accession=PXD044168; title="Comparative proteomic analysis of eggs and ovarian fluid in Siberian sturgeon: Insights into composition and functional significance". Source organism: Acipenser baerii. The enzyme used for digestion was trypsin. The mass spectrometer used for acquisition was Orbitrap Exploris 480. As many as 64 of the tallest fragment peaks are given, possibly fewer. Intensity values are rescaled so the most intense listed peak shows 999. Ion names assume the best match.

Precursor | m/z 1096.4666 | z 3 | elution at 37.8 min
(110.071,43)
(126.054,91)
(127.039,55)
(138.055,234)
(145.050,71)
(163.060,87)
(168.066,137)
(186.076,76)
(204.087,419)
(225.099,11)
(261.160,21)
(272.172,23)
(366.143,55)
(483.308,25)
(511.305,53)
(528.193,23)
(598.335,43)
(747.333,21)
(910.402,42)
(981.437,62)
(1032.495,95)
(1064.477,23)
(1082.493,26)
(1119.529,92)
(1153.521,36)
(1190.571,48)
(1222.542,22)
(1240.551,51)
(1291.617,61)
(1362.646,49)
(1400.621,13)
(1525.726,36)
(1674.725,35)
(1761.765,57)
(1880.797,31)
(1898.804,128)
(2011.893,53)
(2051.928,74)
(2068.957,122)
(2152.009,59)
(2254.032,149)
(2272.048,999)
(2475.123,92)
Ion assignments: 272.172 = y2 +PR | 261.160 = b2 +LF | 511.305 = b4 +IH | 598.335 = b5 +S | 747.333 = b6 +C[Methylthio] | 910.402 = b7 +Y | 981.437 = b8 +A | 1082.493 = b9 +T | 1153.521 = b10 +A | 1240.551 = b11 +S | 1064.477 = b9-H2O | 1222.542 = b11-H2O | 483.308 = a4 | 138.055 = ox HexNAc fragment | 168.066 = ox HexNAc-2H2O | 186.076 = ox HexNAc-H2O | 204.087 = ox HexNAc | 366.143 = ox HexHexNAc | 528.193 = ox Hex2HexNAc | 2068.957 = Y0 | 2272.048 = Y1 | 2475.123 = Y2 | 225.099 = internal HS | 110.071 = immonium H
Sequences that fit:
  LFIHSC[Methylthio]YATASPASN[Glycan:HexNAc2Hex5]STPR at M+2 [high]
PTMs: methylthio (MMTS) blocking on C6 and an N-glycan of composition HexNAc2Hex5 on N15
Theoretical neutral mass: 3284.3735 Da
Cleavages seen: 10 of 18
Observed mass: 3286.378 Da (M+2 peak)
Order not shown by the fragments: L1-F2, I3-H4, P12-T17, P18-R19